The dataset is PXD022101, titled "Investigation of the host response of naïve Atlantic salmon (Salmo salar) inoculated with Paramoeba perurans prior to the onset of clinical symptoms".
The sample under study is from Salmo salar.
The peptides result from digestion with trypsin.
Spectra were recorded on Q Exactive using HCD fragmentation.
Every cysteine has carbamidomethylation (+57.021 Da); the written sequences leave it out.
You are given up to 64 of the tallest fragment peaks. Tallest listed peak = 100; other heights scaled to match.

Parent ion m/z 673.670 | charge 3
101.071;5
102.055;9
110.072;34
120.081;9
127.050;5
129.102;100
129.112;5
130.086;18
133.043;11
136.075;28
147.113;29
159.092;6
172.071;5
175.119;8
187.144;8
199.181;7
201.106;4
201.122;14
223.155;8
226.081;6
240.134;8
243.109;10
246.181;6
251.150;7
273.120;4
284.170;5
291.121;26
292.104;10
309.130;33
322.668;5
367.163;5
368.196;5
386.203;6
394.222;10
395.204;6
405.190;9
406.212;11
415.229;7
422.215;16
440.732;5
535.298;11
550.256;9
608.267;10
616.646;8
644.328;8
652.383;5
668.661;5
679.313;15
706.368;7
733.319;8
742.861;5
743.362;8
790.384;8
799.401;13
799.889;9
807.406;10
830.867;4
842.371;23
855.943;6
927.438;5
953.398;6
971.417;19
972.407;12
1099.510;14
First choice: GNHLIGNTIKEYASDCVK
Confidence: 0.99
Other candidates: none close
Modified residues: only the fixed ones | Chemical formula: C86H139N25O29S | Calculated monoisotopic mass: 2017.9891 Da | Intensity explained: 75% | Bond coverage: 14 of 17 | Protein: EGF-like domain-containing protein (LOC106606371, A0A1S3S0Q1) | Protein's organism: Salmo salar | Residues whose order the peaks leave open: G1-N2, G6-N7, S14-D15
Fragment annotation:
* 102.055 = E immonium
* 110.072 = H immonium
* 129.102 = y1-H2O
* 130.086 = y1-NH3
* 133.043 = C(cam) immonium
* 136.075 = Y immonium
* 147.113 = y1
* 172.071 = b2
* 223.155 = internal-HL-CO
* 246.181 = y2
* 251.150 = internal-HL
* 273.120 = internal-GNT
* 291.121 = b3-H2O
* 292.104 = b3-NH3
* 309.130 = b3
* 386.203 = internal-IGNT
* 394.222 = a4
* 395.204 = b8-H2O++
* 405.190 = b4-NH3
* 406.212 = y3
* 422.215 = b4
* 535.298 = b5
* 550.256 = y9++
* 608.267 = y5
* 616.646 = y16+++
* 679.313 = y6
* 706.368 = b7
* 742.861 = y13++
* 743.362 = y13++ isotope
* 790.384 = b8-NH3
* 799.401 = y14++
* 807.406 = b8
* 842.371 = y7
* 855.943 = y15++
* 953.398 = y8-H2O
* 971.417 = y8
* 1099.510 = y9